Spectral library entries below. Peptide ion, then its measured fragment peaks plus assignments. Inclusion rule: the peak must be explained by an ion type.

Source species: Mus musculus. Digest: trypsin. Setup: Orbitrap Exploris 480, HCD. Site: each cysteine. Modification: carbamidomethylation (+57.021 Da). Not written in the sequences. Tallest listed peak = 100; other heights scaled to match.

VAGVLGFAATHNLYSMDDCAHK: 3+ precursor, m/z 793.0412
110.071  16 immonium H; 120.081  27 immonium F; 129.102  26 y1-H2O; 136.076  14 immonium Y; 143.118  38 a2;
147.113  14 y1; 171.113  41 b2; 228.134  84 b3; 299.208  55 a4; 327.203  37 b4;
341.219  22 internal-AGVL; 412.295  11 a5; 440.288  13 b5; 630.266  10 y5; 831.857  14 y14(2+);
867.362  13 y15(2+); 940.900  19 y16(2+); 960.421  14 y17-H2O(2+); 963.369  28 y8; 969.419  100 y17(2+);
1016.964  15 y18-H2O(2+); 1025.966  85 y18(2+); 1075.509  10 y19(2+); 1104.010  49 y20(2+); 1126.425  31 y9;
1139.526  18 y21(2+); 1239.527  12 y10; 1353.555  22 y11; 1490.607  12 y12
Certainty: 99%

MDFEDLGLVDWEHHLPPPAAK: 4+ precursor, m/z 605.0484
110.071  18 immonium H; 120.081  48 immonium F; 129.103  20 y1-H2O; 143.118  10 internal-LG-CO; 147.113  17 y1;
159.092  10 immonium W; 171.113  9 internal-LG; 185.165  21 internal-LV-CO; 201.124  12 y2-NH3; 213.160  8 internal-LV;
219.081  19 a2; 235.108  29 internal-DF-CO; 247.076  30 b2; 249.125  12 internal-FE-CO; 263.105  10 internal-DF;
277.120  10 internal-FE; 286.140  9 internal-DLG; 290.677  12 y6(2+); 386.240  12 y4; 392.146  26 internal-DFE;
483.296  28 y5; 484.287  14 y9(2+); 507.176  11 internal-DFED; 580.346  100 y6; 638.206  20 b5;
641.840  26 y11(2+); 690.358  15 y12-H2O(2+); 693.428  15 y7; 699.353  81 y12(2+); 748.889  66 y13(2+);
805.421  12 y14(2+); 805.928  17 y14(2+) M+1; 830.494  16 y8; 833.942  48 y15(2+); 834.443  54 y15(2+) M+1;
890.485  10 y16(2+); 947.994  18 y17(2+)
Certainty: 99%

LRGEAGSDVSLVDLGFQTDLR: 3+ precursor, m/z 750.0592
120.081  34 immonium F; 175.119  34 y1; 288.204  25 y2; 443.226  10 b9(2+); 477.735  32 b10-H2O(2+);
486.743  26 b10(2+); 504.279  12 y4; 534.286  11 b11-H2O(2+); 632.340  15 y5; 779.403  28 y6;
786.378  27 b8; 836.428  100 y7; 885.450  20 b9; 949.513  18 y8; 954.467  42 b10-H2O;
972.471  39 b10; 1064.540  65 y9; 1163.605  24 y10; 1299.662  25 b13
Certainty: 99%

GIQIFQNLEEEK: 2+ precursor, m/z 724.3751
120.081  46 immonium F; 129.103  52 y1-H2O; 130.087  20 y1-NH3; 143.118  100 a2; 147.113  51 y1;
171.113  68 b2; 299.172  82 b3; 534.241  38 y4; 630.324  26 y10-H2O(2+); 761.374  29 y6;
872.395  29 y7-NH3; 889.422  41 y7; 1036.497  93 y8; 1149.573  51 y9
Certainty: 99%